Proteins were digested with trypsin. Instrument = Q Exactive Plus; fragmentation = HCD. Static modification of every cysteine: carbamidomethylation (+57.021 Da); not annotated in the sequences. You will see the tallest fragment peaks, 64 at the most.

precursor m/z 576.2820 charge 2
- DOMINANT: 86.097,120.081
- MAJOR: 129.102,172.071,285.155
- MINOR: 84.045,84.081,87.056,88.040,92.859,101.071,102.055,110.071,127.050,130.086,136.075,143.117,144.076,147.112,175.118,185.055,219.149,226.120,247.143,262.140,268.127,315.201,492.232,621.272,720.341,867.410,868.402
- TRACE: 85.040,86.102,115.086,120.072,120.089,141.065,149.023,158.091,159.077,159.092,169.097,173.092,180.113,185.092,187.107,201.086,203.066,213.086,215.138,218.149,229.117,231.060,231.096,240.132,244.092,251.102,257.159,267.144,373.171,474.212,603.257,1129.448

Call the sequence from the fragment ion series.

From precursor m/z 576.2820 and charge 2+, the neutral mass comes to 1150.549 Da.

In the y series, reading runs from the C-terminus and begins at water plus a proton (19.018):
y1 147.112: +128.094 = K
y2 262.140: +115.028 = D
y4 492.232: +230.092 = perhaps E + T, or M + V (order unknown)
y5 621.272: +129.040 = E
y6 720.341: +99.069 = V
y7 867.410: +147.069 = F
From the last y ion to the whole peptide (MH+): 284.15 = perhaps F + H, or Q + R (order unknown)

b ladder as read from the N-terminus, with a proton (1.007) as the base:
b2 172.071: +171.064 = perhaps G + N (order unknown)
b3 285.155: +113.084 = L/I

What the steps support is [gap 171.064]LFVE[gap 230.092]DK; they leave the rest open. L stands for leucine or isoleucine, which have the same mass.

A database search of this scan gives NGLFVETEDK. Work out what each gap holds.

171.064 = NG (calculated 171.064)
230.092 = TE (calculated 230.090)
The whole peptide comes to 1150.551 Da, against 1150.549 measured.

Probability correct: 99%
What each peak is:
84.045	immonium E-H2O
84.081	immonium K-NH3
86.097	immonium L/I
87.056	a1
88.040	immonium D
102.055	immonium E
120.081	immonium F
129.102	y1-H2O
130.086	y1-NH3
144.076	a2
147.112	y1
172.071	b2
213.086	int. ET-H2O
219.149	int. FV-CO
229.117	int. VE
231.096	int. ET
247.143	int. FV
257.159	a3
262.140	y2
267.144	b3-H2O
268.127	b3-NH3
285.155	b3
373.171	y3-H2O
492.232	y4
603.257	y5-H2O
621.272	y5
720.341	y6
867.410	y7